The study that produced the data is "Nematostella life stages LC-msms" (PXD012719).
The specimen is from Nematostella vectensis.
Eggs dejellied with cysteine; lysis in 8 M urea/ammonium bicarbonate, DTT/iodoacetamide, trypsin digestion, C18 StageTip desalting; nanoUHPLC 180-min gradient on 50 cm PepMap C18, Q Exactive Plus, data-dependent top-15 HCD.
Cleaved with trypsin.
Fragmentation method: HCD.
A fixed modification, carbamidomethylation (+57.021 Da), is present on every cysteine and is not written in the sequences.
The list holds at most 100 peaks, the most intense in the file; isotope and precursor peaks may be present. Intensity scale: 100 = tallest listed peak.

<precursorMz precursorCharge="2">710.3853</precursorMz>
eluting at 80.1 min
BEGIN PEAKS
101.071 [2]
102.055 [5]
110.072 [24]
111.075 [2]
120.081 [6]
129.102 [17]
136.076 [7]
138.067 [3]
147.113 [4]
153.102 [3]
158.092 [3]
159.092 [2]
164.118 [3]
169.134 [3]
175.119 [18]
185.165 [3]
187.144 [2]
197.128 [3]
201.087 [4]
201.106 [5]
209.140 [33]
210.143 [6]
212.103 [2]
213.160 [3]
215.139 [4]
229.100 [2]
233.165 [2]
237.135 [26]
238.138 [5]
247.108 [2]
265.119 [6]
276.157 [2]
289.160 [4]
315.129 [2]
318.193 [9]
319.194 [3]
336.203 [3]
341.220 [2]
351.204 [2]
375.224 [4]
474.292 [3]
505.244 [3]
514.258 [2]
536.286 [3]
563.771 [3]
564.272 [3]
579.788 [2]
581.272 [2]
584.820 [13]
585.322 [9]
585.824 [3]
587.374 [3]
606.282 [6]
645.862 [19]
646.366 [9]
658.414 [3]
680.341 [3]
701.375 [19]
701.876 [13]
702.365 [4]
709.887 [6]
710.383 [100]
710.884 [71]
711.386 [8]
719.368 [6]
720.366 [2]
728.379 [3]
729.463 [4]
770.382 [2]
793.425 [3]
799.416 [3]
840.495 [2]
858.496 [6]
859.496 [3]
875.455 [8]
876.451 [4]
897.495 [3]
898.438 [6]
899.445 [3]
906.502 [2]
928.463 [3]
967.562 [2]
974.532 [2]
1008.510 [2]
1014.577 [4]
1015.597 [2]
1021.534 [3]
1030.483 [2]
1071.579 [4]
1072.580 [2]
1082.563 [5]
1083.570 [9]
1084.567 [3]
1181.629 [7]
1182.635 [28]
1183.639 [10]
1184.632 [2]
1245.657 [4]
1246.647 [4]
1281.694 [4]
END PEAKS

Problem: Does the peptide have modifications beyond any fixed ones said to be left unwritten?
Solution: Negative.

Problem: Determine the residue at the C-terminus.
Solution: R (arginine).

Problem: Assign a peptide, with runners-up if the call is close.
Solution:
1) EIRDILVQYDR (confidence 0.99)

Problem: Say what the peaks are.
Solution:
710.383  precursor++
710.884  precursor++ 13C
701.375  precursor-H2O++
645.862  y10++
175.119  y1
701.876  precursor-H2O++ 13C
646.366  y10++ 13C
711.386  precursor++ 13C2
136.076  imm. Y
102.055  a1
1245.657  b10
215.139  a2
158.092  y1-NH3
793.425  y6
1021.534  y8
680.341  y5
581.272  y4
906.502  y7
514.258  b4
101.071  imm. Q
341.220  internal LVQ
967.562  b8

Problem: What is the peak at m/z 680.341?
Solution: m/z 680.341 is due to y5, that is, the last 5 residues (VQYDR), charge 1+.

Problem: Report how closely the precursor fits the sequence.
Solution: The calculated m/z is 710.3832, so the error is +3.0 ppm.